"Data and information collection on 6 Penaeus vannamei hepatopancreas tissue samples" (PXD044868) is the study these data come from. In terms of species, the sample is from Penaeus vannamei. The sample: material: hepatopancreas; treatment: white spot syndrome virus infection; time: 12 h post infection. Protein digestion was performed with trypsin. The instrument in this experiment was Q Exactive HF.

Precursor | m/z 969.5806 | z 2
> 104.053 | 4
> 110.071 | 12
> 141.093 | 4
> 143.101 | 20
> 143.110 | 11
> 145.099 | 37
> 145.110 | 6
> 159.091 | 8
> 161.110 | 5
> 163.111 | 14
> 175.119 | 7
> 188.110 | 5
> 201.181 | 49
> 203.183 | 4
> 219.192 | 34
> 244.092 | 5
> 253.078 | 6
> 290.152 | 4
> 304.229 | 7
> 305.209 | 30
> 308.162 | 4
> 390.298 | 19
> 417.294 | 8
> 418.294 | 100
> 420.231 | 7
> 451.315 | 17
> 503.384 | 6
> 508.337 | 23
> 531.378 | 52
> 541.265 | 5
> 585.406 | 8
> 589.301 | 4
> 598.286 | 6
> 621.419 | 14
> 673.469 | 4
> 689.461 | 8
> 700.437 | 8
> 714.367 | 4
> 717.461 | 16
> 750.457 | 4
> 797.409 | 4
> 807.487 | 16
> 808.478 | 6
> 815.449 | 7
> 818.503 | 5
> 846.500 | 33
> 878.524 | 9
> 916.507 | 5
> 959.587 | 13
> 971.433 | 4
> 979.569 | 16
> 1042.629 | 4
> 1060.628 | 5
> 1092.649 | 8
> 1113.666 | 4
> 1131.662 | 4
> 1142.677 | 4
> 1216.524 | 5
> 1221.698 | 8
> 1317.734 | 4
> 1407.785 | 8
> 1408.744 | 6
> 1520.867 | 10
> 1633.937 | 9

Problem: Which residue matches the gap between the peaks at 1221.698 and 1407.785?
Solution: The match is tryptophan (W): gap 186.087, residue mass 186.079.

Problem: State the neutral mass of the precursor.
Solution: The value is 1937.147 Da, the product of (m/z − 1.00728) and 2.

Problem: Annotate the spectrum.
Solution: 451.315 (y_1 +K[+304.2054]), 508.337 (y_2 +G), 621.419 (y_3 +L), 750.457 (y_4 +E), 807.487 (y_5 +G), 878.524 (y_6 +A), 979.569 (y_7 +T), 1092.649 (y_8 +I), 1221.698 (y_9 +E), 1407.785 (y_10 +W), 1520.867 (y_11 +L), 418.294 (b_1 +[+304.2054]-I), 531.378 (b_2 +L), 717.461 (b_3 +W), 846.500 (b_4 +E), 959.587 (b_5 +I), 1060.628 (b_6 +T), 1131.662 (b_7 +A), 1317.734 (b_9 +GE), 1042.629 (b_6-H2O), 1113.666 (b_7-H2O), 390.298 (a_1), 503.384 (a_2), 689.461 (a_3), 818.503 (a_4), 159.091 (imm W), 305.209 (tag ion)

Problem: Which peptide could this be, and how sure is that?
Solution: [+304.2054]-ILWEITAGELGK[+304.2054]
Match probability: 0.99
Runners-up: none

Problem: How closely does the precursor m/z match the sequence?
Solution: The theoretical m/z is 969.5796, which gives an error of +1.0 ppm.

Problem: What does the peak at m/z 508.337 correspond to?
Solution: The signal at m/z 508.337 is annotated y_2: the last 2 residues (GK), charge 1+.

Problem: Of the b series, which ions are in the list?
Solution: b1, b2, b3, b4, b5, b6, b7 and b9.